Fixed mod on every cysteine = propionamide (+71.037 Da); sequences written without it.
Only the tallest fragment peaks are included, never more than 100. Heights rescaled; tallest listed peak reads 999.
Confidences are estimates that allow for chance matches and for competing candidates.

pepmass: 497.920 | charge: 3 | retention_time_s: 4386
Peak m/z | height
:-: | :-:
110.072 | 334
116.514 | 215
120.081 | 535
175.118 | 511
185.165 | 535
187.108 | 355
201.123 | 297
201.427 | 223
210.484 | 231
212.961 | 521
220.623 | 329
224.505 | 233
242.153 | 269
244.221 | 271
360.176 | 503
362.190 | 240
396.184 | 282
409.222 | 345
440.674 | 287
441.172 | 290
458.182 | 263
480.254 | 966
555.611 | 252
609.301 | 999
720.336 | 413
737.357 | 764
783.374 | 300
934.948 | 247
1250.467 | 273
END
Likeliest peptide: ENGIEVLQEAFSR
Chance of being right: 90%
PTMs: none | Monoisotopic mass: 1490.7365 Da | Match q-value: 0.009 | Protein match: DnaJ heat shock protein family (Hsp40) member C13 (DNAJC13, A0AAA9SZH0) | Protein's organism: Bos taurus | Neutral mass: 1490.738 Da | Residues whose order the peaks leave open: E1-L7, F11-S12
Assignments:
* 175.118 = y1
* 409.222 = y3
* 480.254 = y4
* 609.301 = y5
* 737.357 = y6
* 720.336 = y6-NH3
* 360.176 = y6-H2O²⁺
* 396.184 = b4-H2O
* 120.081 = imm(F)

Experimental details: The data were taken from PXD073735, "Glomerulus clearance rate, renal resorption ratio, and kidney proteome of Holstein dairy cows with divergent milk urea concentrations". The sample under study is from Bos taurus. Experimental condition: strain: German Holstein; material: kidney cortex and medulla; medium: total mixed ration, 15% crude protein. Protease for the digest: trypsin. These spectra were measured on Q Exactive HF.